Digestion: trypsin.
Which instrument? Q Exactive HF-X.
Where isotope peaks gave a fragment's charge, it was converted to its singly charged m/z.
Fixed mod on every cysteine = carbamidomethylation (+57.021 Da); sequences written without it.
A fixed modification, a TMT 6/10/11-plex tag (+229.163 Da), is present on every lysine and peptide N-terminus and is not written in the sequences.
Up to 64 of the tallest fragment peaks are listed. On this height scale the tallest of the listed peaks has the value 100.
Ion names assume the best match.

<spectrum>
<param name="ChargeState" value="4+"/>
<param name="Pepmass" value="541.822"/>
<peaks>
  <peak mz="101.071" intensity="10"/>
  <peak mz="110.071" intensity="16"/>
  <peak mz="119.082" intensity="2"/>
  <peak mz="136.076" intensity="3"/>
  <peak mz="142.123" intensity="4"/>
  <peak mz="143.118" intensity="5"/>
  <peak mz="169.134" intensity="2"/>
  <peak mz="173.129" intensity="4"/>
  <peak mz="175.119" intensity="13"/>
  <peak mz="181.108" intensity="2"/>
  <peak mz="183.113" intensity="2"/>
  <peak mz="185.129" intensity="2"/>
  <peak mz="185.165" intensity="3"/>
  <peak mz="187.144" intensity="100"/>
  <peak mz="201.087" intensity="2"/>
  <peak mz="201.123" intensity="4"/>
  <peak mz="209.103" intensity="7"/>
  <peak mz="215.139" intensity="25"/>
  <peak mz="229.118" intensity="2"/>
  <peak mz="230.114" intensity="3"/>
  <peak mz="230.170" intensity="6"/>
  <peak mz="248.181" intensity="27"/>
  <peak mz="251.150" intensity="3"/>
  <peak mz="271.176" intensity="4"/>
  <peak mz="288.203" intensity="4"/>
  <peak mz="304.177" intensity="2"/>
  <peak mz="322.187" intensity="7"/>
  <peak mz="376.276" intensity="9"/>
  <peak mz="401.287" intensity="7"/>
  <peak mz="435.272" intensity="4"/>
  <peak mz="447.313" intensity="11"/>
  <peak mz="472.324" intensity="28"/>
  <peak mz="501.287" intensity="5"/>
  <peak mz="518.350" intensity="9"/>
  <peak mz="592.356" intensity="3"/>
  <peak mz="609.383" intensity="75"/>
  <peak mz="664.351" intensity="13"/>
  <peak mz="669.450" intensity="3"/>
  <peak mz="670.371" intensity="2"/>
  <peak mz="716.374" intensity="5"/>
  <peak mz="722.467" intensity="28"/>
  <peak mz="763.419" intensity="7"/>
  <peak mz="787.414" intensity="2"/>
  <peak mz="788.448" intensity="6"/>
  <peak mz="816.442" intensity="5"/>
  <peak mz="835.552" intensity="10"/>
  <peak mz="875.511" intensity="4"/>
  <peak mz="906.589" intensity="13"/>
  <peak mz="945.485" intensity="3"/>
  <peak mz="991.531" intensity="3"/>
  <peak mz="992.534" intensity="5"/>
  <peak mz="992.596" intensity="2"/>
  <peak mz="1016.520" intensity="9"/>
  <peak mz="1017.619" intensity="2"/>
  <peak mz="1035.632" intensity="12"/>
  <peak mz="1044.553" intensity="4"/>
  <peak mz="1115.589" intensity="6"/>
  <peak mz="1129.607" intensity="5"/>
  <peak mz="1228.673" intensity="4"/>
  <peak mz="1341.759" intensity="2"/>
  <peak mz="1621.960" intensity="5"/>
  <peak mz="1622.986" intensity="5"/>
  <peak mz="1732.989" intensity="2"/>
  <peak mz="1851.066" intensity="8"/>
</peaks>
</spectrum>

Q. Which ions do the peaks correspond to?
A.
- 101.071: Q immonium
- 110.071: H immonium
- 175.119: y(1)
- 230.170: cleaved tag
- 271.176: y(2)-NH3
- 288.203: y(2)
- 322.187: internal-IHA
- 401.287: y(3)
- 435.272: internal-ALIH
- 472.324: y(4)
- 592.356: y(5)-NH3
- 609.383: y(5)
- 722.467: y(6)
- 835.552: y(7)
- 906.589: y(8)
- 1017.619: y(9)-H2O
- 1035.632: y(9)

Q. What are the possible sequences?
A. TLVTQNSGVEALIHAILR
Posterior probability: 99%

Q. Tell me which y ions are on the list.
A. y1, y2, y3, y4, y5, y6, y7, y8 and y9.